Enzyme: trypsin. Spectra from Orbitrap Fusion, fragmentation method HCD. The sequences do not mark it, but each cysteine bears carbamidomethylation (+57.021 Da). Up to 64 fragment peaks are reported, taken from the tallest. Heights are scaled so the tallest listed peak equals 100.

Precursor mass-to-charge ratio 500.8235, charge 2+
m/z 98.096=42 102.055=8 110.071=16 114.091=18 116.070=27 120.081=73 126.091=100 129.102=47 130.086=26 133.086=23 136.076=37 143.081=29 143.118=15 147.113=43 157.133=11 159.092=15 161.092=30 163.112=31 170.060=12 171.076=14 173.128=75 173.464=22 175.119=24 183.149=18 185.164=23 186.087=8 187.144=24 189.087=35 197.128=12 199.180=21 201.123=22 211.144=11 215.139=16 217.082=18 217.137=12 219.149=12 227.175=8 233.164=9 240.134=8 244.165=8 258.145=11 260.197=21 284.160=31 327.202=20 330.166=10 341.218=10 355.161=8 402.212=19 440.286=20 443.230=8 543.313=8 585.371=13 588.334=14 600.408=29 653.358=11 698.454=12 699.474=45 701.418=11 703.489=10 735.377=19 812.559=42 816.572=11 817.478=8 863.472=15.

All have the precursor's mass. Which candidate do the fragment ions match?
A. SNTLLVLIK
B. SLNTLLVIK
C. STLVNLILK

Final answer: C, STLVNLILK.

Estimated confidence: very strong
Labelled peaks:
mz,ion
129.102,y1-H2O
130.086,y1-NH3
147.113,y1
161.092,a2
171.076,b2-H2O
189.087,b2
260.197,y2
284.160,b3-H2O
327.202,LVN internal
341.218,NLI internal
440.286,LVNL internal
600.408,y5
699.474,y6
812.559,y7